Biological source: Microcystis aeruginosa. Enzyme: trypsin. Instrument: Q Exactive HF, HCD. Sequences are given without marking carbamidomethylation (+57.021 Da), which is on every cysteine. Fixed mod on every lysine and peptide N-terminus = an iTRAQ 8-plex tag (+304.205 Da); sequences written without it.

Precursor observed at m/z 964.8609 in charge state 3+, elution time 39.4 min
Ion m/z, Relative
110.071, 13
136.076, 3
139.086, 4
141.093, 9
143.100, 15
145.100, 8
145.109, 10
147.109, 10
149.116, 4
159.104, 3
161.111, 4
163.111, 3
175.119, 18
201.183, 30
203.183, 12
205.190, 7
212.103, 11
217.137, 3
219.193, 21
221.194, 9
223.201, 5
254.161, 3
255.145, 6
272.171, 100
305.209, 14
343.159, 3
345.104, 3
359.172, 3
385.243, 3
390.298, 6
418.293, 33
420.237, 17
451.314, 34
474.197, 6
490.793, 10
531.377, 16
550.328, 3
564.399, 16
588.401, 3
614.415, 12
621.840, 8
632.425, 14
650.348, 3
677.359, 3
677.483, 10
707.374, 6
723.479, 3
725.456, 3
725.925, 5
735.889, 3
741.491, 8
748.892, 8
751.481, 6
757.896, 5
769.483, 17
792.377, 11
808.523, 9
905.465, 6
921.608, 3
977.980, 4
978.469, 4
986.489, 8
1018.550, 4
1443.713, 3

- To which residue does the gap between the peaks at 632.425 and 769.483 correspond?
  Here the gap is 137.058, a match for histidine (H) with its residue mass of 137.059.

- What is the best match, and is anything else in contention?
  IITHPNFN(+0.98)GNTLDNDIMLIK
Confidence in the match: 0.95

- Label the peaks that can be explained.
  451.31 -> y(1); 564.40 -> y(2); 677.48 -> y(3); 808.52 -> y(4); 921.61 -> y(5); 418.29 -> b(1); 531.38 -> b(2); 632.43 -> b(3); 769.48 -> b(4); 385.24 -> b(4)++; 490.79 -> b(6)++; 621.84 -> b(8)++; 650.35 -> b(9)++; 707.37 -> b(10)++; 757.90 -> b(11)++; 986.49 -> b(15)++; 614.42 -> b(3)-H2O; 748.89 -> b(11)-H2O++; 977.98 -> b(15)-NH3++; 390.30 -> a(1); 741.49 -> a(4); 343.16 -> int. LDN; 345.10 -> int. DND; 359.17 -> int. PNF; 474.20 -> int. PNFN(+0.98); 110.07 -> immonium H; 305.21 -> cleaved tag

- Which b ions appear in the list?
  b1, b2, b3, b4, b6, b8, b9, b10, b11 and b15.